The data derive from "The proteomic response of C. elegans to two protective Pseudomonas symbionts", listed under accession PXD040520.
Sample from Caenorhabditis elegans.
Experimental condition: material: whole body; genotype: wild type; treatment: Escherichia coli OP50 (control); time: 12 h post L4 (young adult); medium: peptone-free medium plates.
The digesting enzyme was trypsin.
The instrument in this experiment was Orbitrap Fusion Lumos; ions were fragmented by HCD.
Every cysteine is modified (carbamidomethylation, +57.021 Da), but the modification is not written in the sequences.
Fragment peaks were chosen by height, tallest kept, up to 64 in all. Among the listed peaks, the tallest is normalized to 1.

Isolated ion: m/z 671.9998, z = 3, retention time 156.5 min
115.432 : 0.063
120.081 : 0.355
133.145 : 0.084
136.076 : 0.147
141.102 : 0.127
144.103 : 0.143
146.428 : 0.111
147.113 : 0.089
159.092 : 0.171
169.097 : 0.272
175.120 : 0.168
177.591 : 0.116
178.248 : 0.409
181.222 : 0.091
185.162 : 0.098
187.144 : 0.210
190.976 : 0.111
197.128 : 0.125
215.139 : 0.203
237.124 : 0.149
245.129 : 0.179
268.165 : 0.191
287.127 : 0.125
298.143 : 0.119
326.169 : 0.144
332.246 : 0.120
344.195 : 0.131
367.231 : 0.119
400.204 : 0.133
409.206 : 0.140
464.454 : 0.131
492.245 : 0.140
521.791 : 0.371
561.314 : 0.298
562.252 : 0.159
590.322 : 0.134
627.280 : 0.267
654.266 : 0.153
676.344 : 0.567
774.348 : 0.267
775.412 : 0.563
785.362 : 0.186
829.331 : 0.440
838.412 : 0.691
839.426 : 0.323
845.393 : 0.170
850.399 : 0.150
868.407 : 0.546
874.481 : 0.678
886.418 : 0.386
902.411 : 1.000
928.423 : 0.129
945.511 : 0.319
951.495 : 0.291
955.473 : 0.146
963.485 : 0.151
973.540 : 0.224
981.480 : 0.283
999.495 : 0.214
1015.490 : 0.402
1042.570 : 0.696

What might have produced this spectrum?
1) LTGTDPEATIIGAFAM[+15.9949]FDK	99%

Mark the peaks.
y1 (147.113); y3 (409.206); y5 (627.280); y6 (774.348); y7 (845.393); y8 (902.411); y9 (1015.490); b2 (215.139); b8 (785.362); b9 (886.418); b10 (999.495); y4-64 (492.245); y8-64 (838.412); y9-64 (951.495); b2-18 (197.128); b9-18 (868.407); b10-18 (981.480); a2 (187.144); imm(F) (120.081)
Likely also present: VILQDFTGVPAVVDLAAMR [z=3] - y1 (175.120); y5 (561.314); y6 (676.344); y7 (775.412); y8 (874.481); y9 (945.511); b9 (973.540); y10 (1042.570)